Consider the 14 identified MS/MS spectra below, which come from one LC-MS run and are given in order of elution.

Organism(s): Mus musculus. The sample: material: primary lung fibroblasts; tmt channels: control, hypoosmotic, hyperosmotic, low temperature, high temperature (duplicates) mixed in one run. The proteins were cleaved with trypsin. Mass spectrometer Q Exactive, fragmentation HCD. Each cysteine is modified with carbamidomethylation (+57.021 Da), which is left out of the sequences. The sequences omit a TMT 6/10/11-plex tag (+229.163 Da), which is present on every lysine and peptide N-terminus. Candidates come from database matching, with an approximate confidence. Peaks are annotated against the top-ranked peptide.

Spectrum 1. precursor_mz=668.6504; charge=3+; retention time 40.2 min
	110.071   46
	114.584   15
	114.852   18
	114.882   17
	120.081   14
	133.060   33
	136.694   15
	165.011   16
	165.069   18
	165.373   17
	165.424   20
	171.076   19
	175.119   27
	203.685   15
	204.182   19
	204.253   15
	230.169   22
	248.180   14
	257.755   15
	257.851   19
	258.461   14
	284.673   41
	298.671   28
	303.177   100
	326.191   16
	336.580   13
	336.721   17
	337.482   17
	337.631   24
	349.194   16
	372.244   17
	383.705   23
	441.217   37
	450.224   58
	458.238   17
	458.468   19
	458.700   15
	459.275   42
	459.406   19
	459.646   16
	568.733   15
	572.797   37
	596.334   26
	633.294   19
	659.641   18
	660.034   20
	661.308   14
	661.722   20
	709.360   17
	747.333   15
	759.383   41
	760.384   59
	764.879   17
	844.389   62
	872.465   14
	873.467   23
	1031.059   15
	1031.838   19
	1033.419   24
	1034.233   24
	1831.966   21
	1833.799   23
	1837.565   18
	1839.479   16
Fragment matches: y1 (175.119) | y2 (303.177) | y6 (633.294) | y7 (747.333) | y8 (844.389) | b2 (372.244) | b3 (459.275) | b4 (596.334) | b4 2+ (298.671) | b5 2+ (349.194) | b7 2+ (450.224) | b6-H2O 2+ (383.705) | b7-H2O 2+ (441.217) | imm H (110.071) | imm F (120.081) | intact tag (230.169)
Possible identities:
#1 AASHTSDFNPNAGSDQR	0.99
Bond coverage: 10 of 16

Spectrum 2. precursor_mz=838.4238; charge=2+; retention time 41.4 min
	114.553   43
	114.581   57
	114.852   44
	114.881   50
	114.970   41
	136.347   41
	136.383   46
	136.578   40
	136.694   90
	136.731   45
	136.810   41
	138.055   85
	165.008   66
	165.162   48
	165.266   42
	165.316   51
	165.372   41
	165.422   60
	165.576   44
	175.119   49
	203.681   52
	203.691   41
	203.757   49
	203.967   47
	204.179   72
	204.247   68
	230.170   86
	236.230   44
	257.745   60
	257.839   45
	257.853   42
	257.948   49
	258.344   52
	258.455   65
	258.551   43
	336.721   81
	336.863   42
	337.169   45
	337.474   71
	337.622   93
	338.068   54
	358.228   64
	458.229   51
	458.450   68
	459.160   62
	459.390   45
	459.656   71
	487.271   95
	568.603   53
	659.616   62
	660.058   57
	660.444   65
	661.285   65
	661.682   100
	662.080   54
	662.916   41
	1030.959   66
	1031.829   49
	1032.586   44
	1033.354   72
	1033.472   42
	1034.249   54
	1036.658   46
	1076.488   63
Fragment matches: y1 (175.119) | y11 (1076.488) | b1 (358.228) | b2 (487.271) | intact tag (230.170)
Possible identities:
#1 QELGPGQETGTSSR	0.90
Bond coverage: 4 of 13

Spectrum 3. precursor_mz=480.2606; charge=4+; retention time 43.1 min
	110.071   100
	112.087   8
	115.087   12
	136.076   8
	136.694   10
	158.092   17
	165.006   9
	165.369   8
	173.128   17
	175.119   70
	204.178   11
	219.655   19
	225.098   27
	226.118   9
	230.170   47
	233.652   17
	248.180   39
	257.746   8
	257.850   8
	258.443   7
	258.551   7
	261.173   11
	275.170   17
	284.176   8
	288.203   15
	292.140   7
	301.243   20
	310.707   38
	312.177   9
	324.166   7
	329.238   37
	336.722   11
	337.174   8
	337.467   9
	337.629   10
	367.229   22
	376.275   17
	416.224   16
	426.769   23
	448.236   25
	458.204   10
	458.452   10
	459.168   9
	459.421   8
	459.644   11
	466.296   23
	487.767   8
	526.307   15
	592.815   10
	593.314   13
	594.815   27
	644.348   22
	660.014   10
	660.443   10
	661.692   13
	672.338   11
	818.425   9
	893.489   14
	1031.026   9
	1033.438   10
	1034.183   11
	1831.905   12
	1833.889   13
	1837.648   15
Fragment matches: y1 (175.119) | y2 (312.177) | b1 (329.238) | b2 (466.296) | b2 2+ (233.652) | b3 2+ (284.176) | y1-NH3 (158.092) | y5-CH4SO (593.314) | y7-CH4SO (818.425) | b3-H2O 2+ (275.170) | a1 (301.243) | imm H (110.071) | imm R-NH3 (112.087) | intact tag (230.170)
Possible identities:
#1 VHTVVDRPQPM(ox)THR	0.90
Bond coverage: 5 of 13

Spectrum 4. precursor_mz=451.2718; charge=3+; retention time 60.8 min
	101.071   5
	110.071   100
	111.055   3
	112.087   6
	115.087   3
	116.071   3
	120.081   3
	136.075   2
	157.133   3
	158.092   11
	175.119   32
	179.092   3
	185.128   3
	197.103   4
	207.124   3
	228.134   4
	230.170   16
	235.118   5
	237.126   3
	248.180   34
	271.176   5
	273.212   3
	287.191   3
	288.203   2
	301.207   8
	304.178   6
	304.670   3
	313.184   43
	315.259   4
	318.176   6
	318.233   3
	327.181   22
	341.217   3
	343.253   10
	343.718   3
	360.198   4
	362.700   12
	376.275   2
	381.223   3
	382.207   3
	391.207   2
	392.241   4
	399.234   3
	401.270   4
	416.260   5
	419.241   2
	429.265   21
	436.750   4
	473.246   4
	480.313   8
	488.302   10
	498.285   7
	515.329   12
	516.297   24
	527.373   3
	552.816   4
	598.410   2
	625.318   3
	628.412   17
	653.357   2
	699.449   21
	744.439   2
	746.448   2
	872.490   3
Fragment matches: y1 (175.119) | y2 (288.203) | y3 (416.260) | y4 (515.329) | y5 (628.412) | y6 (699.449) | b1 (301.207) | b2 (429.265) | b3 (516.297) | b4 (653.357) | b4 2+ (327.181) | b5 2+ (362.700) | b6 2+ (419.241) | y1-NH3 (158.092) | y2-NH3 (271.176) | y3-NH3 (399.234) | b3-H2O (498.285) | b4-H2O 2+ (318.176) | a1 (273.212) | a2 (401.270) | a3 (488.302) | int AL-CO (157.133) | int AL (185.128) | int VQ (228.134) | int LVQ (341.217) | imm Q (101.071) | imm H (110.071) | imm R-NH3 (112.087) | intact tag (230.170)
Possible identities:
#1 AQSHALVQLR	0.99
Bond coverage: 9 of 9

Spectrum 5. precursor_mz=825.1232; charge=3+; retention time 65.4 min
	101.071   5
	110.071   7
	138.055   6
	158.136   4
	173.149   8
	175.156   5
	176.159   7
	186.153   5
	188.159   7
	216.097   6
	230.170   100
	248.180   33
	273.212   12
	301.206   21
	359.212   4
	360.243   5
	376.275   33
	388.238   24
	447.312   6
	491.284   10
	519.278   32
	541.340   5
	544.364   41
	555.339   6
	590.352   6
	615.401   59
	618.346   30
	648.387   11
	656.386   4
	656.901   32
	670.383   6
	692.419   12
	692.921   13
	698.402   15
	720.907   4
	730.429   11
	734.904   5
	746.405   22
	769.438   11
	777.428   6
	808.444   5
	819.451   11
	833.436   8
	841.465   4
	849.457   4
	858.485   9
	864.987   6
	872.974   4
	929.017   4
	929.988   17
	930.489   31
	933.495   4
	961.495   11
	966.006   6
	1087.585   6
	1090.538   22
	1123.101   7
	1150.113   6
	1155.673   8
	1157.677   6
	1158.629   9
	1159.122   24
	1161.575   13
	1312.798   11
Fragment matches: y1 (376.275) | y2 (447.312) | y3 (544.364) | y4 (615.401) | y5 (730.429) | y6 (858.485) | y8 (1312.798) | y8 2+ (656.901) | y9 2+ (692.419) | b1 (301.206) | b2 (388.238) | b3 (519.278) | b4 (618.346) | b5 (746.405) | b6 (833.436) | b7 (961.495) | b8 (1090.538) | b9 (1161.575) | b11 2+ (808.444) | b13 2+ (929.988) | y6-NH3 (841.465) | y8-NH3 2+ (648.387) | a1 (273.212) | a2 (360.243) | a3 (491.284) | a4 (590.352) | a7 (933.495) | p-NH3 3+ (819.451) | int QS (216.097) | int PKQD (698.402) | int PKQDA (769.438) | imm Q (101.071) | intact tag (230.170) | y9 2+ 13C (692.921) | b13 2+ 13C (930.489)
Possible identities:
#1 ASMVQSQEAPKQDAPAK	0.99
Bond coverage: 15 of 16

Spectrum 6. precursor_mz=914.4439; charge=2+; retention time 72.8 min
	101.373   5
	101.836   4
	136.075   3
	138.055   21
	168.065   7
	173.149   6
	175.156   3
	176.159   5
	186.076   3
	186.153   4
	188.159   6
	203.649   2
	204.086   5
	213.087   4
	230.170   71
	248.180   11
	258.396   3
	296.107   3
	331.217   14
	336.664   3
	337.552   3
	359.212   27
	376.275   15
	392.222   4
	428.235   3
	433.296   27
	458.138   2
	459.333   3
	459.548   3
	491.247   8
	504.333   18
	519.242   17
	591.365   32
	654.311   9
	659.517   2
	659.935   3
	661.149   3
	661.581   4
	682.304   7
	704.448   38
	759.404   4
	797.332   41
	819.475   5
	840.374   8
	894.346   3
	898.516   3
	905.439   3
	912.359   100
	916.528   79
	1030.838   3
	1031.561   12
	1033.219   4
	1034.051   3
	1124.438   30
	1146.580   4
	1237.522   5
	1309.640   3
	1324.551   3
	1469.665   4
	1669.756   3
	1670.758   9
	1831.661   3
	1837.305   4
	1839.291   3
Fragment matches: y1 (376.275) | y2 (433.296) | y3 (504.333) | y4 (591.365) | y5 (704.448) | y6 (819.475) | y7 (916.528) | y8 (1031.561) | y9 (1146.580) | y10 (1309.640) | y11 (1469.665) | b1 (359.212) | b2 (519.242) | b3 (682.304) | b4 (797.332) | b5 (912.359) | b7 (1124.438) | b8 (1237.522) | b9 (1324.551) | y7-H2O (898.516) | b5-H2O (894.346) | a1 (331.217) | a2 (491.247) | a3 (654.311) | p-H2O 2+ (905.439) | int DP (213.087) | imm Y (136.075) | intact tag (230.170)
Possible identities:
#1 ECYDDPDISAGK	0.99
Bond coverage: 11 of 11

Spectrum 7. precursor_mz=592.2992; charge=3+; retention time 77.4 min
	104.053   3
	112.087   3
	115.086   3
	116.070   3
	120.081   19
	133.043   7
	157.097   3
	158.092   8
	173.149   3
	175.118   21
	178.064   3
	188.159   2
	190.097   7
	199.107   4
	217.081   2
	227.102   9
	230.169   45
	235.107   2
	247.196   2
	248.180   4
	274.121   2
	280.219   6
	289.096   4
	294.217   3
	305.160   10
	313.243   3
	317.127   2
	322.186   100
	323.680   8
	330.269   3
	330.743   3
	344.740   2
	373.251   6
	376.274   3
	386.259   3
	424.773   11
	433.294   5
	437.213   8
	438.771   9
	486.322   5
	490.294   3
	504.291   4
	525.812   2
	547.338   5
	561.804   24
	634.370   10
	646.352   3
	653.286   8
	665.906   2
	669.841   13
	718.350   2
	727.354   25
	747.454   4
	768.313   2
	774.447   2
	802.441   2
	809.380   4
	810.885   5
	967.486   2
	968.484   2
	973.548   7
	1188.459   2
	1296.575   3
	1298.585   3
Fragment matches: y1 (175.118) | y2 (322.186) | y3 (437.213) | y5 (653.286) | y6 (768.313) | y10 (1188.459) | b1 2+ (294.217) | b2 2+ (344.740) | b3 2+ (373.251) | b4 2+ (438.771) | b5 2+ (504.291) | b6 2+ (561.804) | b8 2+ (669.841) | b9 2+ (727.354) | y1-NH3 (158.092) | y2-NH3 (305.160) | b9-H2O 2+ (718.350) | int DT (217.081) | imm M (104.053) | imm R-NH3 (112.087) | imm F (120.081) | intact tag (230.169)
Possible identities:
#1 KTGMMDTDDFR	0.99
Bond coverage: 9 of 10

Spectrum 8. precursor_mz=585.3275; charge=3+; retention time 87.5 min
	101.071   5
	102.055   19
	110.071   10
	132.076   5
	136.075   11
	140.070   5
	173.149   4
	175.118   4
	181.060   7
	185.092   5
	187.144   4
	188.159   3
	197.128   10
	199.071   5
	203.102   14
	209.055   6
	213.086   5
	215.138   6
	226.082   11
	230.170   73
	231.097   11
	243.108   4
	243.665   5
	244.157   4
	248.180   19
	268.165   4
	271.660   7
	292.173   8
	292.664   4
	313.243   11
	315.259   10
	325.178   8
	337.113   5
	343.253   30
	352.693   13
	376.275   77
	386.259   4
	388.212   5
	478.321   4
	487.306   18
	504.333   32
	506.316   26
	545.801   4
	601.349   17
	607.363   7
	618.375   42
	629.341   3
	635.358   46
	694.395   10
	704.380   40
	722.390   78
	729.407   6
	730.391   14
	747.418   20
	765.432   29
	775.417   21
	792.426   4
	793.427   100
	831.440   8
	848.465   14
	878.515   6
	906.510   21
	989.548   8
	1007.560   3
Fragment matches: y1 (376.275) | y2 (504.333) | y3 (618.375) | y4 (747.418) | y5 (848.465) | b1 (343.253) | b2 (506.316) | b3 (635.358) | b4 (722.390) | b5 (793.427) | b6 (906.510) | b7 (1007.560) | y2-NH3 (487.306) | y2-NH3 2+ (244.157) | y3-NH3 (601.349) | y4-H2O (729.407) | y4-NH3 (730.391) | y5-NH3 (831.440) | b4-H2O (704.380) | b5-H2O (775.417) | b7-H2O (989.548) | a1 (315.259) | a2 (478.321) | a3 (607.363) | a4 (694.395) | a5 (765.432) | a6 (878.515) | int LT-CO (187.144) | int LT-H2O (197.128) | int TE-CO (203.102) | int TE-H2O (213.086) | int LT (215.138) | int TE (231.097) | int NQ (243.108) | imm Q (101.071) | imm E (102.055) | imm Y (136.075) | intact tag (230.170)
Possible identities:
#1 LYESALTENQK	0.99
Bond coverage: 10 of 10

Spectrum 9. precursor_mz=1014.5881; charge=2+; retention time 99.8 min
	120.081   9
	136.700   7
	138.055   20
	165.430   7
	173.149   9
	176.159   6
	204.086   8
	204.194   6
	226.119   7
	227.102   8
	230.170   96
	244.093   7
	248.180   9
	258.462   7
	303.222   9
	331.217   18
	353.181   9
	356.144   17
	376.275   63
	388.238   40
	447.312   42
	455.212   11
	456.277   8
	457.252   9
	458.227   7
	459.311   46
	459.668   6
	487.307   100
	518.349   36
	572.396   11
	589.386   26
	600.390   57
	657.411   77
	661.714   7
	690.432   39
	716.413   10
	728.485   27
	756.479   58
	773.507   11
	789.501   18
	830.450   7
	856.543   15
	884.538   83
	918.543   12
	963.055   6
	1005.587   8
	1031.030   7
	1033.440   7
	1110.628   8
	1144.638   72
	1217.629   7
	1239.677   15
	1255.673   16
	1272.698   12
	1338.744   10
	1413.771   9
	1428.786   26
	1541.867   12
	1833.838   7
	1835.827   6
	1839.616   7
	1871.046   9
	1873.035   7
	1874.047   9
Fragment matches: y1 (376.275) | y2 (447.312) | y3 (518.349) | y4 (589.386) | y5 (690.432) | y6 (789.501) | y7 (918.543) | y9 (1144.638) | y10 (1272.698) | y12 (1428.786) | y13 (1541.867) | b1 (331.217) | b2 (388.238) | b3 (487.307) | b4 (600.390) | b5 (657.411) | b6 (756.479) | b7 (884.538) | b9 (1110.628) | b10 (1239.677) | b11 (1338.744) | y10-NH3 (1255.673) | a1 (303.222) | a3 (459.311) | a4 (572.396) | a6 (728.485) | a7 (856.543) | p-H2O 2+ (1005.587) | int QP (226.119) | int PE (227.102) | int PEE (356.144) | int PEEV (455.212) | intact tag (230.170)
Possible identities:
#1 TGVIGVQPEEVTAAAK	0.99
Bond coverage: 14 of 15

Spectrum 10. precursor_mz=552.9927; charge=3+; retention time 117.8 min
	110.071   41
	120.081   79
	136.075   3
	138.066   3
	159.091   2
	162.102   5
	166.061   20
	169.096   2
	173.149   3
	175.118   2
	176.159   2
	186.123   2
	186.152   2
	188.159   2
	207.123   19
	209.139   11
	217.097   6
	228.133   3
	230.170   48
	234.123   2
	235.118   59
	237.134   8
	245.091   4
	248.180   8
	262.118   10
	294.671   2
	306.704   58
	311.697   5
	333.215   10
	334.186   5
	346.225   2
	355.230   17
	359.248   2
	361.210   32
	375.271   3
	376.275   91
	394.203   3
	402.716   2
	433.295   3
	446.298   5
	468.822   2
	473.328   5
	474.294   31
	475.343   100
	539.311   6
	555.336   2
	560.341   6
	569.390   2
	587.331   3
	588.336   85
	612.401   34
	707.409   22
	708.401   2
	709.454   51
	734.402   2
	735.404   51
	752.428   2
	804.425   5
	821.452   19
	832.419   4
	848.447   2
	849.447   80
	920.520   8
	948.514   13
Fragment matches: y1 (376.275) | y2 (475.343) | y3 (612.401) | y3 2+ (306.704) | y4 (709.454) | y4 2+ (355.230) | b1 (361.210) | b2 (474.294) | b3 (588.336) | b4 (735.404) | b5 (849.447) | b6 (948.514) | y1-NH3 (359.248) | b5-NH3 (832.419) | a1 (333.215) | a2 (446.298) | a3 (560.341) | a4 (707.409) | a5 (821.452) | a6 (920.520) | int PH-CO (207.123) | int HV-CO (209.139) | int LN (228.133) | int NF-CO (234.123) | int PH (235.118) | int HV (237.134) | int NF (262.118) | int VPH (334.186) | imm H (110.071) | imm F (120.081) | intact tag (230.170)
Possible identities:
#1 MLNFNVPHVK	0.99
Bond coverage: 9 of 9

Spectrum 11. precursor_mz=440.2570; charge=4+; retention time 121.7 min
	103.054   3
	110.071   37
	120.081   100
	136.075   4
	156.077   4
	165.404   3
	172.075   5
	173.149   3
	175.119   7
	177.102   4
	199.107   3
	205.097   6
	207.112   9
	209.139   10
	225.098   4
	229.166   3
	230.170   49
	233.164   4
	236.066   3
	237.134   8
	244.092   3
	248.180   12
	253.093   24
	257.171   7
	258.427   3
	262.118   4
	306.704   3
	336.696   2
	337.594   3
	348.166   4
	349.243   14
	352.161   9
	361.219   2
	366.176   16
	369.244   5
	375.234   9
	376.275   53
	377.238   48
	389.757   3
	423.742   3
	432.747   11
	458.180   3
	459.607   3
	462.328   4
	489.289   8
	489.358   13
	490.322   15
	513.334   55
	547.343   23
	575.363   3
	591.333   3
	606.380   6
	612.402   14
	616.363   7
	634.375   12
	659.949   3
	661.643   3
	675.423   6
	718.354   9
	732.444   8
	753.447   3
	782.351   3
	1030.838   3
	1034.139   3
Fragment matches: y1 (376.275) | y2 (513.334) | y2 2+ (257.171) | y3 (612.402) | y3 2+ (306.704) | y4 2+ (375.234) | y5 2+ (432.747) | y6 2+ (489.289) | b1 (377.238) | b2 (490.322) | b3 (547.343) | b4 (634.375) | y5-H2O 2+ (423.742) | b4-H2O (616.363) | a1 (349.243) | a2 (462.328) | a4 (606.380) | int HV-CO (209.139) | int DH-CO (225.098) | int HV (237.134) | int DH (253.093) | int DHV (352.161) | int IDH (366.176) | imm H (110.071) | imm F (120.081) | intact tag (230.170)
Possible identities:
#1 FLGSFIDHVHK	0.99
Bond coverage: 10 of 10

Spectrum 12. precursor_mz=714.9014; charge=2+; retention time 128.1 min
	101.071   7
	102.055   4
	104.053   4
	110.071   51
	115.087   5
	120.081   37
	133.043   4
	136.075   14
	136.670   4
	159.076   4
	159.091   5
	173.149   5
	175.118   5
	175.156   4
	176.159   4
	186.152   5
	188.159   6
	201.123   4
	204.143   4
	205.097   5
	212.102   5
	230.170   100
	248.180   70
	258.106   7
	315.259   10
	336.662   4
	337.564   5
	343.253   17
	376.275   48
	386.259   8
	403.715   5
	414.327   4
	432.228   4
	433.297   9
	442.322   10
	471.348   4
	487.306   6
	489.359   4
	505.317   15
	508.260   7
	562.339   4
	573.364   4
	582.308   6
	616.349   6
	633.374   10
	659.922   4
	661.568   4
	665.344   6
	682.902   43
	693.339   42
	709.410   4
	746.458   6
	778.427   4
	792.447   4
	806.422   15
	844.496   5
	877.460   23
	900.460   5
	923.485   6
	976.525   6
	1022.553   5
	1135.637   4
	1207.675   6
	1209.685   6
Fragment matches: y1 (376.275) | y2 (433.297) | y3 (562.339) | y4 (709.410) | b1 (343.253) | b2 (442.322) | b3 (573.364) | y5-CH4SO (792.447) | y6-CH4SO (923.485) | y7-CH4SO (1022.553) | a1 (315.259) | a2 (414.327) | p-CH4SO 2+ (682.902) | imm E (102.055) | imm M (104.053) | imm F (120.081) | intact tag (230.170)
Possible identities:
#1 LVMM(ox)FEGK	0.90
#2 LVM(ox)MFEGK	0.05
Positional isomers that this scan does not fully resolve.
Bond coverage: 7 of 7

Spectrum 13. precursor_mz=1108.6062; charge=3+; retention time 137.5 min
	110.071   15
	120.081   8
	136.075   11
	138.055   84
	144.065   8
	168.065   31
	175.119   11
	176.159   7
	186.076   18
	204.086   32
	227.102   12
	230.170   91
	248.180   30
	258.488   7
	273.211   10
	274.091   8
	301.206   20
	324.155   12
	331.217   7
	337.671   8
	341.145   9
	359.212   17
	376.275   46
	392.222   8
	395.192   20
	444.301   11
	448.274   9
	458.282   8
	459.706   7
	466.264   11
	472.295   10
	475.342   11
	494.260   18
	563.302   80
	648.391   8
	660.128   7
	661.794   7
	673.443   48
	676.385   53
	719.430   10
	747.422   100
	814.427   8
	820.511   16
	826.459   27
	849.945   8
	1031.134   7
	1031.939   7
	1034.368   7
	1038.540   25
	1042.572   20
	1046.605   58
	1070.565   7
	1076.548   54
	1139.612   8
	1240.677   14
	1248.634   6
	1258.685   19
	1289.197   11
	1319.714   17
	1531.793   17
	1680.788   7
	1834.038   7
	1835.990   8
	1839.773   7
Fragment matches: y1 (376.275) | y2 (475.342) | y4 (673.443) | y5 (820.511) | y7 (1046.605) | y9 (1258.685) | y14 2+ (1042.572) | y19 2+ (1289.197) | b1 (301.206) | b2 (448.274) | b3 (563.302) | b4 (676.385) | b5 (747.422) | b8 (1070.565) | b10 (1240.677) | b17 2+ (1139.612) | b6-H2O (826.459) | b11-H2O (1319.714) | a1 (273.211) | a4 (648.391) | a5 (719.430) | int PE (227.102) | int PPE (324.155) | int APPE (395.192) | int PPEAV (494.260) | imm F (120.081) | intact tag (230.170)
Possible identities:
#1 AFDLAPPEAVPQQKDPDPEFPTVK	0.99
Bond coverage: 13 of 23

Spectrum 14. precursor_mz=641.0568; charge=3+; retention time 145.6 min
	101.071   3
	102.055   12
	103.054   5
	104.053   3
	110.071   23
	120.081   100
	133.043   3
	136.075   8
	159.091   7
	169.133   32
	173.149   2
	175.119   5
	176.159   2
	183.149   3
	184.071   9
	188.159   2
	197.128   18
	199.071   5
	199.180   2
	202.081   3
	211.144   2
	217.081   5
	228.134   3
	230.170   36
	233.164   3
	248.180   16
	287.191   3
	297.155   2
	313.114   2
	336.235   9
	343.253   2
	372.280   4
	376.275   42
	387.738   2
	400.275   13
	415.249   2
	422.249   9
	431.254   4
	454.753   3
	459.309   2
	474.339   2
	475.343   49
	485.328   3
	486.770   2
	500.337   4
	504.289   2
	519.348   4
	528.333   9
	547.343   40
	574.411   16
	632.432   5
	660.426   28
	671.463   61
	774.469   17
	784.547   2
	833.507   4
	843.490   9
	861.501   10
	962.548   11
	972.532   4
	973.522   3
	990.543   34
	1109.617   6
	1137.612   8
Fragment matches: y1 (376.275) | y2 (475.343) | y3 (574.411) | y4 (671.463) | y4 2+ (336.235) | y5 (784.547) | b1 (287.191) | b2 (400.275) | b3 (547.343) | b4 (660.426) | b5 (774.469) | b6 (861.501) | b7 (990.543) | b8 (1137.612) | b6-H2O (843.490) | b7-H2O (972.532) | b7-NH3 (973.522) | a2 (372.280) | a3 (519.348) | a4 (632.432) | a6 (833.507) | a7 (962.548) | a8 (1109.617) | int PV-CO (169.133) | int LP-CO (183.149) | int NS-H2O (184.071) | int PV (197.128) | int SE-H2O (199.071) | int NS (202.081) | int LP (211.144) | int SE (217.081) | int IN (228.134) | imm E (102.055) | imm F (120.081) | intact tag (230.170)
Possible identities:
#1 GLFINSEFLPVVK	0.99
Bond coverage: 12 of 12